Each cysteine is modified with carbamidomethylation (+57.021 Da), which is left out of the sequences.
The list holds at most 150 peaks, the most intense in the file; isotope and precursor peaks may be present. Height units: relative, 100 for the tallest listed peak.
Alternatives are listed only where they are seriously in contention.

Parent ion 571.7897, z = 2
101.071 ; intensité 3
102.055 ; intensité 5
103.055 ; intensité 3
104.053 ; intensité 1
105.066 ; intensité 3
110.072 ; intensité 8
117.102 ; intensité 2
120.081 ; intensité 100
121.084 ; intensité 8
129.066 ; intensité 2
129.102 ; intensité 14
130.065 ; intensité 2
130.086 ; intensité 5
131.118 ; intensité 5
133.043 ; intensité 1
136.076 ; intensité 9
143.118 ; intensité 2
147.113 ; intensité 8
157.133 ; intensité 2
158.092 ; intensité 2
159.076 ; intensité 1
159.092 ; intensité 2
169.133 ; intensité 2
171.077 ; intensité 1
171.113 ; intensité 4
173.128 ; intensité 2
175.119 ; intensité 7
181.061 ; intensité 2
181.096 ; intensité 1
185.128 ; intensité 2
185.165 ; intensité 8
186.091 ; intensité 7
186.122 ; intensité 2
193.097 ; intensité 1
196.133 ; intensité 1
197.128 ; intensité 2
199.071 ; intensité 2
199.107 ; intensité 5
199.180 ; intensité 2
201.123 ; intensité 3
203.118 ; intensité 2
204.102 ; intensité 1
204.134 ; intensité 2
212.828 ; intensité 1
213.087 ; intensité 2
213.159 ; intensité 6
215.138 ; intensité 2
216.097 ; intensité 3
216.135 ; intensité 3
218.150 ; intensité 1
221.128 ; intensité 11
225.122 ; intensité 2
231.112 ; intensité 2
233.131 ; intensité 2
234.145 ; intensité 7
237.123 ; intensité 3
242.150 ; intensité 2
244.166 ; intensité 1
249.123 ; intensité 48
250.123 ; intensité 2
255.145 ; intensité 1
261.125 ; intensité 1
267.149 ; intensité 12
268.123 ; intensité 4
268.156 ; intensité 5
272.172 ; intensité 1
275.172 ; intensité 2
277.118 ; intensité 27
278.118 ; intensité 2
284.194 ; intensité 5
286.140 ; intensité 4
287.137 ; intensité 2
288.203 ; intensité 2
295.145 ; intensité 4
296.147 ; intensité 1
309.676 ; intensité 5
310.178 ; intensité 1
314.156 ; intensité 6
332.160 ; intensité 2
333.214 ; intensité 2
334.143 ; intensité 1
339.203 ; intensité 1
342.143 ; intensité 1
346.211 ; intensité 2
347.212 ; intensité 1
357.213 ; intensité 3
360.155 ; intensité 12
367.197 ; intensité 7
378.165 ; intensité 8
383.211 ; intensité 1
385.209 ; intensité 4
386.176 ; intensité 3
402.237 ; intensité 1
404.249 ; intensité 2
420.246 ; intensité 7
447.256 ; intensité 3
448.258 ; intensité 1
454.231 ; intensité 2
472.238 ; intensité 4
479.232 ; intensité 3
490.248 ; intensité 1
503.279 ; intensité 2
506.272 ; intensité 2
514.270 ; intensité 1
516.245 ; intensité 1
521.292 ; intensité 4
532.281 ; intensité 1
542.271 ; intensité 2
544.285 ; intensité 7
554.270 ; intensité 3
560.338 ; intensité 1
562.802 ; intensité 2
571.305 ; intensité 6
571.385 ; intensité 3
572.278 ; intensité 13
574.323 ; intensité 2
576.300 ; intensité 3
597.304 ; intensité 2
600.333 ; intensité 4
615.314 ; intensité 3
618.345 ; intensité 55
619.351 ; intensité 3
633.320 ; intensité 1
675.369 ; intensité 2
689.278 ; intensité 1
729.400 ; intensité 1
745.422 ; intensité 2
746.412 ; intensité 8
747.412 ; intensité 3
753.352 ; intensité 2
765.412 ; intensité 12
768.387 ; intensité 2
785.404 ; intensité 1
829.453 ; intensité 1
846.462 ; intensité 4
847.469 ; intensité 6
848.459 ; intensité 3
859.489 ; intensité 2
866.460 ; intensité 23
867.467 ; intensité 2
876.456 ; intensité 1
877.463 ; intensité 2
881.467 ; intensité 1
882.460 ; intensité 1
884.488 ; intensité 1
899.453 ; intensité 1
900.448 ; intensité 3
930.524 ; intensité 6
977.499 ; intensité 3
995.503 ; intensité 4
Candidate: FETFPTSVSK
P(correct): 99%
Other contenders: n/a
Mods: none
Mass error: -0.6 ppm
Matched intensity: 55%
Cleavages seen: 9 of 9
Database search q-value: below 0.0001
Measured neutral mass: 1141.565 Da
Stretches of unproven order: none
Annotation: 120.081 imm F, 618.345 y6+, 249.123 a2+, 277.118 b2+, 866.460 y8+, 129.102 y1-H2O+, 765.412 y7+, 360.155 b3-H2O+, 378.165 b3+, 121.084 imm F iso1, 147.113 y1+, 420.246 y4+, 234.145 y2+, 309.676 y6++, 199.107 int PT, 130.086 y1-NH3+, 102.055 imm E, 600.333 y6-H2O+, 385.209 int PTSV, 521.292 y5+, 995.503 y9+, 171.113 int PT-CO, 286.140 int PTS, 472.238 int PTSVS, 619.351 y6+ iso1, 216.135 y2-H2O+, 977.499 y9-H2O+, 333.214 y3+, 867.467 y8+ iso1, 278.118 b2+ iso1, 503.279 y5-H2O+, 383.211 y7++, 181.096 int PT-H2O, 310.178 y6++ iso1, 402.237 y4-H2O+
Another precursor seems to contribute: FFTGQITAAGK (2+), giving 204.134 y2+, 275.172 y3+, 295.145 b2+, 346.211 y4+, 447.256 y5+, 560.338 y6+, 745.422 y8+, 846.462 y9+

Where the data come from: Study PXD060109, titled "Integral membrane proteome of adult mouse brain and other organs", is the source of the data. The sample was sourced from Mus musculus. Conditions of this sample: genotype: wild type; material: kidney; extract: integral membrane fraction (carbonate-extracted); time: adult. The protease used was trypsin.